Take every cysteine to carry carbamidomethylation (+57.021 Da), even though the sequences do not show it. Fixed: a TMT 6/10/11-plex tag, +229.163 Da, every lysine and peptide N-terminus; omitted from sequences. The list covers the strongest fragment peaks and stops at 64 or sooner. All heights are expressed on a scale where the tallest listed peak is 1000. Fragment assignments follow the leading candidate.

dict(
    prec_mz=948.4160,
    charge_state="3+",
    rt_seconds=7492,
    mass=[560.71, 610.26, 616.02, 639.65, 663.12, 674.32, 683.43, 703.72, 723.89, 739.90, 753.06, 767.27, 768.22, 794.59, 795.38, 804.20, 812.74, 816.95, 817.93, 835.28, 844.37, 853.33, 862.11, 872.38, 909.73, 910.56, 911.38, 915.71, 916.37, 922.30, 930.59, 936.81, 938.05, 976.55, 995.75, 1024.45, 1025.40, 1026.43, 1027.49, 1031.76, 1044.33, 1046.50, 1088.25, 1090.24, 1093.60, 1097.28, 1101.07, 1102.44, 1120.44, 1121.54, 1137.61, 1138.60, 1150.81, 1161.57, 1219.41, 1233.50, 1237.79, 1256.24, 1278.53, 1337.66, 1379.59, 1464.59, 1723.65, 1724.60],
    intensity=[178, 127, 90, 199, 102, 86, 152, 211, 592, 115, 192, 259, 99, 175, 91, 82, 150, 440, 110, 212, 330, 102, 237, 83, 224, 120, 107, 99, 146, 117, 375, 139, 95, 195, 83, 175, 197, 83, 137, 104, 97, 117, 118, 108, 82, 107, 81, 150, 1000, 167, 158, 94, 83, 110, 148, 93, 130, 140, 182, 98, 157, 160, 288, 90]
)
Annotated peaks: y8 (835.28) | y9 +S (922.30) | y11 +PT (1120.44) | y11^2 (560.71) | y12 +V (1219.41) | y12^2 (610.26) | y13 +C (1379.59) | y14^2 +V (739.90) | b8 (1278.53) | b10 +SV (1464.59) | b11^2 +C (812.74) | b12 +V (1723.65) | b20^2 (1256.24) | y11-H2O (1102.44) | b12-H2O^2 (853.33) | b16-H2O^2 or y18-H2O^2 (1024.45) | y11+i (1121.54) | b12+i (1724.60)
Sequence: SDCGEWQWSVCVPTSGDCGLGTR (confidence 0.90)
Modifications: only the fixed ones; Formula: C115[13C]4H180N33[15N]O41S3; Error: -1.8 ppm; Matched intensity: 34%; Backbone bonds with an ion: 8 of 22; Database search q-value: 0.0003; Source protein: Pleiotrophin (PTN, P21246); Taxon: Homo sapiens

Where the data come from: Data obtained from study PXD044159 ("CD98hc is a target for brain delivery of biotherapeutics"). The analysed material came from Homo sapiens. Proteolytic enzyme: trypsin. Fragment spectra were generated by CID and measured on Orbitrap Fusion. Fragments were measured at unit resolution, so match them within 0.5 m/z.